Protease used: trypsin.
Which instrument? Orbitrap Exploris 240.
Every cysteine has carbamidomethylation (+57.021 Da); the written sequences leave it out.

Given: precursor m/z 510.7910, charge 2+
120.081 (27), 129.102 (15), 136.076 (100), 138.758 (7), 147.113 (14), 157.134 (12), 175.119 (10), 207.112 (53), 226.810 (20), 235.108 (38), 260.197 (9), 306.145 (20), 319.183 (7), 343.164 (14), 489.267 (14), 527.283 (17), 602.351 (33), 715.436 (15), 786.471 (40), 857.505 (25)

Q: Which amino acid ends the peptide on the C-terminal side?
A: K = lysine.

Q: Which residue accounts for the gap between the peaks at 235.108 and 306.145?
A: A residue mass of 71.037, that of alanine (A), matches the observed gap of 71.037.

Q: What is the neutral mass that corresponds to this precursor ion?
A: Computed: 1019.567 Da. Method: (m/z − 1.00728) × 2.

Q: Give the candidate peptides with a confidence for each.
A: YAAIINDIK [very high, 99%]

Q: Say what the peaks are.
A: y1-H2O 129.102, imm Y 136.076, y1 147.113, a2 207.112, b2 235.108, y2 260.197, b3 306.145, IND internal 343.164, y4 489.267, y5 602.351, y6 715.436, y7 786.471, y8 857.505

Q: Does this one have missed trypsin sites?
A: No missed cleavages.

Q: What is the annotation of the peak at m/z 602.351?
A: Ion: y5. m/z: 602.351. Corresponds to the last 5 residues (INDIK), charge 1+.

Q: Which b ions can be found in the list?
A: b2 and b3.

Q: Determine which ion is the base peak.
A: m/z 136.076 = imm Y; the immonium ion of tyrosine.